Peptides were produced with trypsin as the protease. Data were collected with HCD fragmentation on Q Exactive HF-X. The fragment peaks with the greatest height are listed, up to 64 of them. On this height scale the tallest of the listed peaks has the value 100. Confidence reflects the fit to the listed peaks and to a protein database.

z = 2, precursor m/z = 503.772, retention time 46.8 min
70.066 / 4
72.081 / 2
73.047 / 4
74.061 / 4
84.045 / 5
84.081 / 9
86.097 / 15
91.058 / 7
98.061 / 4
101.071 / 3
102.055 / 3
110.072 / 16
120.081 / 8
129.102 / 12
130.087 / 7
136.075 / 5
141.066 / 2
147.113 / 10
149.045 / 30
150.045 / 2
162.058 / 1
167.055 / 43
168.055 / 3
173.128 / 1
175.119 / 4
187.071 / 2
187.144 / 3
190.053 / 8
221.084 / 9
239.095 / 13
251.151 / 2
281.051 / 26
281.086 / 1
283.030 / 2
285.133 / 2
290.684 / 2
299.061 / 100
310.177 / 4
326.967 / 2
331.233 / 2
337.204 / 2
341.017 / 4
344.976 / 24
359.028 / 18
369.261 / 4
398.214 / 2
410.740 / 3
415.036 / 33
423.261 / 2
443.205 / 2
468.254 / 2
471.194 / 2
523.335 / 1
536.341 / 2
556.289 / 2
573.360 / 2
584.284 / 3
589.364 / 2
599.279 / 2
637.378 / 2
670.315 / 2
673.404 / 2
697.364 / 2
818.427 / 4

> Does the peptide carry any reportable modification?
No modification to report.

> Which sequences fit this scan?
ADFHLIYK, 99%

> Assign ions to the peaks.
84.081 [imm K-NH3], 86.097 [imm L/I], 110.072 [imm H], 120.081 [imm F], 129.102 [y1-H2O], 130.087 [y1-NH3], 136.075 [imm Y], 147.113 [y1], 187.071 [b2], 310.177 [y2], 337.204 [y5²⁺], 410.740 [y6²⁺], 423.261 [y3], 443.205 [a4], 468.254 [y7²⁺], 471.194 [b4], 536.341 [y4], 556.289 [a5], 584.284 [b5], 673.404 [y5], 697.364 [b6]